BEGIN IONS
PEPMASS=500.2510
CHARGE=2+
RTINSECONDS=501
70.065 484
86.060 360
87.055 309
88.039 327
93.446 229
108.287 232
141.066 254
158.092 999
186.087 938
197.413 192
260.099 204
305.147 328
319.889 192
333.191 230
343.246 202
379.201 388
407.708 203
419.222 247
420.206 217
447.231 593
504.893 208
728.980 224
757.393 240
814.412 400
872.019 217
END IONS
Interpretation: NAGPNVNSAR
ID confidence: highly likely
PTMs: none; Elemental formula: C39H66N16O15; Calculated mass: 998.4894 Da; Precursor mass error: -1.9 ppm; Intensity explained: 57%; Bonds covered: 4 of 9; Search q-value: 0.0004
Identified fragments: 70.065 imm P, 87.055 a1, 158.092 a2, 186.087 b2, 333.191 y3, 379.201 y7++, 407.708 y8++, 447.231 y4, 757.393 y7, 814.412 y8

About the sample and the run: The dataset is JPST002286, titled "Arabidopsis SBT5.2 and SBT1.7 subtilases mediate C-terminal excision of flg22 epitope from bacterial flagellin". The study sought Arabidopsis apoplastic proteases that cleave bacterial flagellin at the C-terminus of the flg22 epitope. Proteins secreted into submerged culture medium were separated by native two-dimensional electrophoresis, active gel pieces were found with a fluorescence-quenching substrate and identified by in-gel digestion proteomics. Flagellin digests made with medium from wild-type and subtilase mutant plants were compared, and the leaf apoplast proteome was compared with the submerged culture medium proteome. Experimental condition: organism: Arabidopsis thaliana; strain: Columbia; material: native 2D gel piece of submerged culture medium; genotype: wild type; medium: B5 liquid medium with 1% sucrose; extract: in-gel Lys-C/trypsin digest. Digested with trypsin. The mass spectrometer used was Q Exactive, with HCD as the fragmentation method.